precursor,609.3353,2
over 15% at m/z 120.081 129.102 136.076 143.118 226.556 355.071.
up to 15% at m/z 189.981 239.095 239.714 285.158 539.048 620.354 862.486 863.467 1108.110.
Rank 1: GLNAEIFNLAR
Confidence in the match: 90%
PTMs: none
Calculated monoisotopic mass: 1216.6564 Da
Precursor mass error: -0.3 ppm
Share of listed intensity explained: 24%
Bonds covered: 3 of 10
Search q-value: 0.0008
Source protein: Uncharacterized protein (FOMPIDRAFT_88025, S8FR38)
Residues: 113-123
Observed mass: 1216.656 Da
Peak annotations: immonium F at 120.08; a2 at 143.12; b3 at 285.16; y5 at 620.35; y7 at 862.49

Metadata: The sample material stems from Fomitopsis pinicola. Proteins were proteolysed with trypsin. The mass spectrometer was Orbitrap Exploris 480.